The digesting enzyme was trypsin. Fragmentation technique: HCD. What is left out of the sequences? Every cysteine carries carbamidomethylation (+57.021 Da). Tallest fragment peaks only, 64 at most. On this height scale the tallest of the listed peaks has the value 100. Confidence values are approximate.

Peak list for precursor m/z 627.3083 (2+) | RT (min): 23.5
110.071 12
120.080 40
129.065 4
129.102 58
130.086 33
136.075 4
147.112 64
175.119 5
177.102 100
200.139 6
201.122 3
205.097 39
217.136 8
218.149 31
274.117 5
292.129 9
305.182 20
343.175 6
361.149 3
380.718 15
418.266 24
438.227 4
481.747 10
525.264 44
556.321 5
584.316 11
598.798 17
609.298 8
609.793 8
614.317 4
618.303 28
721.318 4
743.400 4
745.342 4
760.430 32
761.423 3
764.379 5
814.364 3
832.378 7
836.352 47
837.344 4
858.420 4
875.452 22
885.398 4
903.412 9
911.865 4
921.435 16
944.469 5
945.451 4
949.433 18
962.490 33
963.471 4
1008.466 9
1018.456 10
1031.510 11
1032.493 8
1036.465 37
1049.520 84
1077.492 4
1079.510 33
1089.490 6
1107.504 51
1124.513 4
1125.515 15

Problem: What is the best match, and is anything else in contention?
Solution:
#1 GFSSDARDLSAK (confidence 99%)

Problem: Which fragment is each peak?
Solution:
- a2, 177.102
- y10, 1049.520
- y1, 147.112
- y1-H2O, 129.102
- b11, 1107.504
- b8, 836.352
- y10^2, 525.264
- Imm-F, 120.080
- b2, 205.097
- b10, 1036.465
- y1-NH3, 130.086
- a11, 1079.510
- y9, 962.490
- y7, 760.430
- y2, 218.149
- precursor-H2O^2, 618.303
- y4, 418.266
- y8, 875.452
- y3, 305.182
- b9, 949.433
- y11^2, 598.798
- a9, 921.435
- y7^2, 380.718
- y10-H2O, 1031.510
- b10-H2O, 1018.456
- y9^2, 481.747
- a10, 1008.466
- b3, 292.129
- y10-NH3, 1032.493
- b11-H2O, 1089.490
- y2-H2O, 200.139
- b3-H2O, 274.117
- y9-H2O, 944.469
- y8^2, 438.227
- b7, 721.318
- y7-NH3, 743.400
- b4-H2O, 361.149
- y2-NH3, 201.122

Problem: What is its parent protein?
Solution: Parvalbumin alpha (Pvalb, P32848, Mus musculus), residues 70 to 81.

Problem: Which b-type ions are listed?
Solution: b2, b3, b7, b8, b9, b10 and b11.

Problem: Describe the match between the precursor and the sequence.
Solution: -2.2 ppm, based on a calculated m/z of 627.3097.

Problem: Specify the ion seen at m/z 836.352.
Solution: The peak at m/z 836.352 belongs to b8, i.e. the first 8 residues (GFSSDARD), charge 1+.